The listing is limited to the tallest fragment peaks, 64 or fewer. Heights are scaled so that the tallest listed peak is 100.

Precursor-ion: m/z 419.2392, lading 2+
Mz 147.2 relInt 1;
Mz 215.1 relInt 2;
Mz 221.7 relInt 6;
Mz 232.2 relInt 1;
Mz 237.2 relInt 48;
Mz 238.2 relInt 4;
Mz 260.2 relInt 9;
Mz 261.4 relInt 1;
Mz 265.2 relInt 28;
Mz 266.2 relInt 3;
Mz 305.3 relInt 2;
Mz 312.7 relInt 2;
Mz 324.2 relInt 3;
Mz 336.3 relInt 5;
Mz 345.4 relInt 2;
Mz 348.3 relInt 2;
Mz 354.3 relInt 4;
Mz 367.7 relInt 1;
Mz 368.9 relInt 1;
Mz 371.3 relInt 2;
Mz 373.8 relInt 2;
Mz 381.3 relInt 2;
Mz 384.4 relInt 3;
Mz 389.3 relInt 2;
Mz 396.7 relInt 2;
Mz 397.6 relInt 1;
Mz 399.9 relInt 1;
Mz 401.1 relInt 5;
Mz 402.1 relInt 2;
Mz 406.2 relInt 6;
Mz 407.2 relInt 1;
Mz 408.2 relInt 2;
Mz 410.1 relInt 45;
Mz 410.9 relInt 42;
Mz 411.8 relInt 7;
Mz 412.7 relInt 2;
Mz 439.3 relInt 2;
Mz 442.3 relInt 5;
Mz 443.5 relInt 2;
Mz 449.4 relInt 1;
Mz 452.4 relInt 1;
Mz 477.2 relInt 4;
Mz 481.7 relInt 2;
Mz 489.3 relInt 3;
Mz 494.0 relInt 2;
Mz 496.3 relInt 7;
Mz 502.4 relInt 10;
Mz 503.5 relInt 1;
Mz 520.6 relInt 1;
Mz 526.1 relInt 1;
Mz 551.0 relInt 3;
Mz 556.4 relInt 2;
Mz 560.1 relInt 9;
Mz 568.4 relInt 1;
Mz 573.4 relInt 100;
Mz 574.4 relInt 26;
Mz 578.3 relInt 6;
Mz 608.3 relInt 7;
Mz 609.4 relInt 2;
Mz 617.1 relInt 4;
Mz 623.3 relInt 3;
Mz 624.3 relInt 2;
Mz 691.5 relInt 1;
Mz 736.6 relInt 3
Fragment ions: 237.2 (a2); 260.2 (y2); 265.2 (b2); 336.3 (b3); 410.1 (prec-H2O++); 502.4 (y4); 503.5 (y4 13C); 573.4 (y5); 574.4 (y5 13C); 578.3 (b5); 736.6 (y6)
Candidates:
1. TYALEIK	high, 99%
Modified residues: none
Precursor mass error: -0.6 ppm
Share of listed intensity explained: 60%
Bonds covered: 4 of 6
Order taken from the database: L4-E5, I6-K7

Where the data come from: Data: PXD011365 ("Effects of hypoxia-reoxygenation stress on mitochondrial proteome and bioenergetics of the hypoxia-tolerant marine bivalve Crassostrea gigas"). Organism of origin: Magallana gigas. The sample: material: gill mitochondria; extract: phosphoprotein-enriched mitochondrial proteins. Enzymatic digestion was performed using trypsin. Low-resolution MS/MS; allow 0.5 m/z on fragment masses.